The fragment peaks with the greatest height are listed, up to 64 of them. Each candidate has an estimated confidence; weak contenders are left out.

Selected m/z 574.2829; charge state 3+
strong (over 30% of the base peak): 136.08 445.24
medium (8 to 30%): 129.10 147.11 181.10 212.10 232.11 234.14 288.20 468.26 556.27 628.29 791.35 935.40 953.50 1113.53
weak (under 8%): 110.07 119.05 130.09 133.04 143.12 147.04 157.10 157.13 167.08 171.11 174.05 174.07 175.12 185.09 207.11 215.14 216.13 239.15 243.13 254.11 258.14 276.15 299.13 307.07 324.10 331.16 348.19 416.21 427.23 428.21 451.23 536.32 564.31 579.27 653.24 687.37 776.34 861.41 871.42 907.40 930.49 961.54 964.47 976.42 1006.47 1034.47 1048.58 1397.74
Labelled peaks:
- 147.11: y1
- 234.14: y2
- 348.19: y3
- 445.24: y4
- 687.37: y6
- 930.49: y9
- 1397.74: y13
- 324.10: b2
- 579.27: b4
- 791.35: b6
- 935.40: b8
- 1034.47: b9
- 129.10: y1-H2O
- 130.09: y1-NH3
- 216.13: y2-H2O
- 331.16: y3-NH3
- 427.23: y4-H2O
- 428.21: y4-NH3
- 556.27: y5-H2O
- 907.40: a8
- 1006.47: a9
- 157.10: int. GV
- 212.10: int. PN
- 215.14: int. LE-CO
- 243.13: int. LE
- 299.13: int. PNS
- 416.21: int. C[+57.0215]VR
- 468.26: int. VRPN[+0.9840]
- 133.04: imm C(cam)
- 136.08: imm Y
Top hit: YC[+57.0215]VRPN[+0.9840]SGVLEPNSK
How sure: strong, 95%
Other contenders: none
Mods: carbamidomethylation on C2 and deamidation on N6; Explained intensity: 64%; Backbone bonds with an ion: 9 of 14; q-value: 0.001; Precursor neutral mass: 1719.827 Da; Order not fixed by the main ion series: Y1-C2, V3-R4, P5-N6, S7-G8, L10-E11

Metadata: The study's record names Spodoptera frugiperda and Trichoplusia ni. Experimental condition: strain: Sf21; material: cells; extract: tryptic peptides, high pH reversed-phase prefractionated; method: MaxQuant Andromeda peak list, HCD FTMS. Enzyme used for proteolysis: trypsin. Charge deconvolution was applied to those fragments whose charge was readable.